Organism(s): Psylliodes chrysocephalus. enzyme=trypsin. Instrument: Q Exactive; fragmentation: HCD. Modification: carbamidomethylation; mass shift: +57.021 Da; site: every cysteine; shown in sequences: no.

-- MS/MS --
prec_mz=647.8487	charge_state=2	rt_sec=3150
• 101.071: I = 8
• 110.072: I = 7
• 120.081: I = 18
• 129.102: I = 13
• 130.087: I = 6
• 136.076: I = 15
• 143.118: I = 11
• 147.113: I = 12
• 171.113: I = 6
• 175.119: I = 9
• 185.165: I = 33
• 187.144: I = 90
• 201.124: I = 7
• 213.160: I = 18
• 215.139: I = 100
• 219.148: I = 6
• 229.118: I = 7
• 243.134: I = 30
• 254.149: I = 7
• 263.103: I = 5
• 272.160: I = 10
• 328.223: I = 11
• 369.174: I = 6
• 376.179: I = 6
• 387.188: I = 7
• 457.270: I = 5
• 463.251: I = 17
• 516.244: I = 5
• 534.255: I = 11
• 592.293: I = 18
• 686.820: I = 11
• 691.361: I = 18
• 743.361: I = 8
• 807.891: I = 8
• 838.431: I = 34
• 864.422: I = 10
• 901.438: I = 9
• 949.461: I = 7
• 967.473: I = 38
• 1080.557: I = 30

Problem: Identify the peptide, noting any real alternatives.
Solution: TLIEFVESQTK
How sure: almost certain

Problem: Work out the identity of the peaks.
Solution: immonium Q = 101.071; immonium F = 120.081; y1-H2O = 129.102; y1-NH3 = 130.087; y1 = 147.113; a2 = 187.144; internal VE-CO = 201.124; b2 = 215.139; internal VE = 229.118; internal IE = 243.134; b3 = 328.223; b4 = 457.270; y4 = 463.251; y5 = 592.293; y6 = 691.361; y7 = 838.431; y8-H2O = 949.461; y8 = 967.473; y9 = 1080.557

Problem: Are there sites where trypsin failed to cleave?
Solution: No.

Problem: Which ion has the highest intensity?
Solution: m/z 215.139 corresponds to b2, i.e. the first 2 residues (TL), charge 1+.

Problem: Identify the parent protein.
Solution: Cytosol aminopeptidase (PSYICH_LOCUS6990, A0A9P0CPN5), residues 502 to 512.

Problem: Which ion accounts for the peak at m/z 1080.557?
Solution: The ion observed at m/z 1080.557 is y9. It represents the last 9 residues (IEFVESQTK), charge 1+.